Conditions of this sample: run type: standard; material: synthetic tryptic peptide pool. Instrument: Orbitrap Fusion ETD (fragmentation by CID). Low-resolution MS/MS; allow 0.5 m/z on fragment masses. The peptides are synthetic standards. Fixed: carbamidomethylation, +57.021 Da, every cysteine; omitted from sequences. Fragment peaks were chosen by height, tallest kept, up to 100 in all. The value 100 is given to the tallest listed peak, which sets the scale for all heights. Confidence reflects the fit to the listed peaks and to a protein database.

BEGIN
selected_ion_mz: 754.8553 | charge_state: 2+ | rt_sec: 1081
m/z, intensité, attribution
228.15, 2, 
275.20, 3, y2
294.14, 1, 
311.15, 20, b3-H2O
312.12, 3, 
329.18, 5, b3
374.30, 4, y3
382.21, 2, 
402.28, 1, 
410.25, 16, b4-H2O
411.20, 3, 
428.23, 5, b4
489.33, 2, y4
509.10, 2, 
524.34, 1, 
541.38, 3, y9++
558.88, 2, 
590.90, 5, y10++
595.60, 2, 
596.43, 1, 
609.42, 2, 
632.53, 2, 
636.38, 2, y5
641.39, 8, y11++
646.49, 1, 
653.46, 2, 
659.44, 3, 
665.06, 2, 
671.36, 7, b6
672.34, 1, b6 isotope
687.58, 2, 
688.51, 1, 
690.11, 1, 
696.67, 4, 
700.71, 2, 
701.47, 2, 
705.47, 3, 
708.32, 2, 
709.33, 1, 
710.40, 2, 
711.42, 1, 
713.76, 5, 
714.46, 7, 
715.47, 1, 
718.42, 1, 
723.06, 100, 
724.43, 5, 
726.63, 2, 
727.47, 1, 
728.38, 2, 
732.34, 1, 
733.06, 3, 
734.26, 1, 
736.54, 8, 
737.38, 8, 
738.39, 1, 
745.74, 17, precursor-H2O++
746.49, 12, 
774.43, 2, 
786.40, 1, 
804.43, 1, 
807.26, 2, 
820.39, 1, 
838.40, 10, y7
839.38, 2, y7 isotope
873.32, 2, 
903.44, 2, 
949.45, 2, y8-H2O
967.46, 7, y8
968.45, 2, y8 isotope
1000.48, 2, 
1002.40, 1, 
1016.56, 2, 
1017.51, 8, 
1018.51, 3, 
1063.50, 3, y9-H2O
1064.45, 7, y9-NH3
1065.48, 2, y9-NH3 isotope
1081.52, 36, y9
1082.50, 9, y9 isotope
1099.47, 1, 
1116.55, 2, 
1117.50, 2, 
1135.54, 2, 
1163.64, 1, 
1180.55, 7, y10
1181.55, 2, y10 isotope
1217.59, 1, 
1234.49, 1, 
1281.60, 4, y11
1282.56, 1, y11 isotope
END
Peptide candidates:
- [+42.0106]-GQTVNEDSM[+15.9949]DVKK, 99%
PTMs: acetylation on the N-terminus and oxidation on M9
Intensity explained: 44%
Backbone bonds with an ion: 9 of 12
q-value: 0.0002
Measured neutral mass: 1507.696 Da
Stretches of unproven order: G1-Q2, D7-S8